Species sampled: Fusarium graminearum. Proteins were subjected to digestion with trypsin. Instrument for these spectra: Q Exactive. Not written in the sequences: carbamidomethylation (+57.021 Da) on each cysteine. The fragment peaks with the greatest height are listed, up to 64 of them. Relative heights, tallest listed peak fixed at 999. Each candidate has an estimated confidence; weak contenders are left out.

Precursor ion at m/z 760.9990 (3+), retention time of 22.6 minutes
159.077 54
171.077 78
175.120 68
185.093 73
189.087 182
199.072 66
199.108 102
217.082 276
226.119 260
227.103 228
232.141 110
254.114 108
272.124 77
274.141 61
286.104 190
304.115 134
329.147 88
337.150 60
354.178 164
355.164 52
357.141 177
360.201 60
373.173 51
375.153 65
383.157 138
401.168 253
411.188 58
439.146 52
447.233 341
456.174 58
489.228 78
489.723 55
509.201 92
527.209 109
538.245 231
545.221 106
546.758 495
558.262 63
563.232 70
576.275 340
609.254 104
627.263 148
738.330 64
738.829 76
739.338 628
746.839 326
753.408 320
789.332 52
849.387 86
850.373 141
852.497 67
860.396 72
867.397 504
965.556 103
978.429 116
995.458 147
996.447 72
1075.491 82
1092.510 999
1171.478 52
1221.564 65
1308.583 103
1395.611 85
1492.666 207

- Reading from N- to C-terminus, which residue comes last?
  Residue: arginine (R).

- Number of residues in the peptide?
  Its length is 21 residues.

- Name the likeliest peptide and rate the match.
  SESASTPEPSSEPQQYESQGR (99%)

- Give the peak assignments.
  - y1+, 175.12
- y2+, 232.14
- y3+, 360.20
- y4+, 447.23
- y5+, 576.28
- y6+, 739.34
- y7+, 867.40
- y8+, 995.46
- y9+, 1092.51
- y9++, 546.76
- y10+, 1221.56
- y11+, 1308.58
- y12+, 1395.61
- y13+, 1492.67
- y13++, 746.84
- b2+, 217.08
- b3+, 304.12
- b4+, 375.15
- b6+, 563.23
- b8+, 789.33
- y5-H2O+, 558.26
- y7-H2O+, 849.39
- y7-NH3+, 850.37
- y8-NH3+, 978.43
- y8-H2O++, 489.23
- y8-NH3++, 489.72
- y9-NH3+, 1075.49
- y9-NH3++, 538.25
- y13-NH3++, 738.33
- b2-H2O+, 199.07
- b3-H2O+, 286.10
- b4-H2O+, 357.14
- b6-H2O+, 545.22
- b12-H2O+, 1171.48
- a2+, 189.09
- internal SA, 159.08
- internal PS, 185.09
- internal TP, 199.11
- internal PQ, 226.12
- internal PE, 227.10
- internal PSS-H2O, 254.11
- internal PSS, 272.12
- internal EPQ-H2O, 337.15
- internal PQQ, 354.18
- internal EPQ, 355.16
- internal EPSS, 401.17
- internal PEPS, 411.19
- internal PEPSSE, 627.26
- y13-NH3++ iso1, 738.83

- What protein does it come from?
  Acetyltransferase component of pyruvate dehydrogenase complex (FUG_LOCUS416559, A0A2H3GBH7, Gibberella zeae), residues 147 to 167.

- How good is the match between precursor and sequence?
  The m/z calculates to 760.9999, so the error is -1.2 ppm.